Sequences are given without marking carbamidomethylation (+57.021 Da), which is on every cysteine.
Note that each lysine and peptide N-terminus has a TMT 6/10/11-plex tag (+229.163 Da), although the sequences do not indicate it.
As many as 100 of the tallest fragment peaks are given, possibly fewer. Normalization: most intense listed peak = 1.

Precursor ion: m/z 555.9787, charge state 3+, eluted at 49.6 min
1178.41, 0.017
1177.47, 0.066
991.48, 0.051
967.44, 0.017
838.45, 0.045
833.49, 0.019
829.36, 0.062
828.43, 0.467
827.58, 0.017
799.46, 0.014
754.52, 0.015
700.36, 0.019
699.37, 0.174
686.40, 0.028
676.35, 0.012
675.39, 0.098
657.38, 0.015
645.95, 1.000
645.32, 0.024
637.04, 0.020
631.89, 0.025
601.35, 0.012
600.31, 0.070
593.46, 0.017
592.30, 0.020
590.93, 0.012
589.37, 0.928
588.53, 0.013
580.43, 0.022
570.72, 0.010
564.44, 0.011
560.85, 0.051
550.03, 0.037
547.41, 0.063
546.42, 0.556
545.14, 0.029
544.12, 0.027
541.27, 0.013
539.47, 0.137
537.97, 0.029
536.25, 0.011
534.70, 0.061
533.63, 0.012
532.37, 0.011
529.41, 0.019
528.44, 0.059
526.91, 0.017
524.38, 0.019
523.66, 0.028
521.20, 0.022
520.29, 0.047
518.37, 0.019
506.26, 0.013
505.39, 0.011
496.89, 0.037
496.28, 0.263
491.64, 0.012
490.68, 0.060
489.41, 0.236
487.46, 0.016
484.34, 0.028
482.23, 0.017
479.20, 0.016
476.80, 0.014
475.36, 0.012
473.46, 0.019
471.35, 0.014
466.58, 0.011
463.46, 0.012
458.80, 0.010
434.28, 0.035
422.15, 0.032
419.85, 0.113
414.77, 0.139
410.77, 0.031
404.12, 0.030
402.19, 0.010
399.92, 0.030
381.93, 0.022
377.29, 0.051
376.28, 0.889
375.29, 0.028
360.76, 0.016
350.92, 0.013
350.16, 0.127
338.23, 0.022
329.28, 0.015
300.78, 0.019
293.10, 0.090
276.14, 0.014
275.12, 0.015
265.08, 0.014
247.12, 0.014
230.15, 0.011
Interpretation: QNQVEYEGLK - 99%
Modified residues: only the fixed ones
Chemical formula: C68[13C]8H122N16[15N]2O23
Precursor error: +0.2 ppm
Explained intensity: 79%
Bonds covered: 7 of 9
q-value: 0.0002
Neutral mass: 1664.914 Da
Peak annotations: y1+ +K at 376.28, y2+ +L at 489.41, y3+ +G at 546.42, y4+ +E at 675.39, y4++ at 338.23, y5+ +Y at 838.45, y5++ at 419.85, y6++ +E at 484.34, b3+ +QNQ at 600.31, b4+ +V at 699.37, b4++ at 350.16, b5+ +E at 828.43, b5++ at 414.77, b6+ +Y at 991.48, b6++ at 496.28, b7++ +E at 560.85, b8+ +G at 1177.47, b8++ at 589.37, b9++ +L at 645.95, y3-H2O+ at 528.44, y5-H2O++ at 410.77, b8-H2O++ at 580.43, y1+ iso1 at 377.29, y3-H2O+ iso1 at 529.41, y3+ iso1 at 547.41, b3+ iso1 at 601.35, y4+ iso1 at 676.35, b4+ iso1 at 700.36, b5+ iso1 at 829.36, b8+ iso1 at 1178.41

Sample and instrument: Sampled organism(s): Homo sapiens. The sample: run type: fraction series; strain: Jurkat; material: cells; health: T-cell acute lymphoblastic leukemia cell line; time: 4 hours; tmt channels: vehicle (DMSO) x3, ALV1 1 µM, ALV2 1 µM; fraction: 5. Digestion of the proteins employed trypsin. The instrument was Orbitrap Fusion Lumos, and the fragmentation method was CID. Fragment m/z values are accurate only to about 0.5.